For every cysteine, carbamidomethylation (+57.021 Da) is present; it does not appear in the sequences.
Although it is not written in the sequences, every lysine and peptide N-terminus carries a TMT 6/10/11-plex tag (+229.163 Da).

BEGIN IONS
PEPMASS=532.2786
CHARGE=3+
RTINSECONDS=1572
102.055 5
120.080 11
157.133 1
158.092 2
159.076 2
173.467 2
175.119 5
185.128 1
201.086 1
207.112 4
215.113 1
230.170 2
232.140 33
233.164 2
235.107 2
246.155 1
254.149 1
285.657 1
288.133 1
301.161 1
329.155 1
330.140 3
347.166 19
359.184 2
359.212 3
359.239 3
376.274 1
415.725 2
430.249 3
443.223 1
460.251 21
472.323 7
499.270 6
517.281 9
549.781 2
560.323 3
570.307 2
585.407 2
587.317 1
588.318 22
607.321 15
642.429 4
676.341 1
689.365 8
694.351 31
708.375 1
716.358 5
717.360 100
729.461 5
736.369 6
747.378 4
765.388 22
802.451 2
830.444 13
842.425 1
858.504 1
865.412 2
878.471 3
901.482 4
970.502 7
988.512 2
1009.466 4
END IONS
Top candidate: EASAEIASFIN[Deamidated]GR
Estimated probability: 99%
Modified residues: deamidation on N11
Elemental formula: C66[13C]4H112N17[15N]O24
Error: -3.9 ppm
Matched intensity: 86%
From protein: Elongation factor 3 (CTHT_0030910, G0S468)
Residues: 38-50
Species: Chaetomium thermophilum
Observed mass: 1593.814 Da
Peak identities: 102.055: immonium E, 120.080: immonium F, 157.133: internal-IA-CO, 158.092: y1-NH3, 159.076: internal-AS, 175.119: y1, 185.128: internal-IA, 201.086: internal-AE, 207.112: internal-SF-CO, 215.113: y2-NH3, 230.170: whole tag, 232.140: y2, 235.107: internal-SF, 329.155: y3-H2O, 330.140: y3-NH3, 347.166: y3, 359.212: b1, 430.249: b2, 443.223: y4-NH3, 460.251: y4, 499.270: b3-H2O, 517.281: b3, 560.323: a4, 570.307: b4-H2O, 588.318: b4, 607.321: y5, 676.341: y6-H2O, 689.365: a5, 694.351: y6, 717.360: b5, 747.378: y7-H2O, 765.388: y7, 802.451: a6, 830.444: b6, 878.471: y8, 901.482: b7, 970.502: b8-H2O, 988.512: b8

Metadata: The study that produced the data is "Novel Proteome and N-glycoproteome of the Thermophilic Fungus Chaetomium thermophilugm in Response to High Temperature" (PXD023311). The material is from Thermochaetoides thermophila. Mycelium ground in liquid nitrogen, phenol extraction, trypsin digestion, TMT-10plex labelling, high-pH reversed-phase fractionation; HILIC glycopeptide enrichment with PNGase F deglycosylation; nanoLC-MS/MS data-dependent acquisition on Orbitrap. Sample conditions: strain: CGMCC 3.17990; material: mycelium; medium: CCM medium; time: 3 days growth; temperature: 30, 50 and 55 °C mixed in one TMT set; fraction: 9. The peptides result from digestion with trypsin. Instrument: Q Exactive Plus (fragmentation by HCD).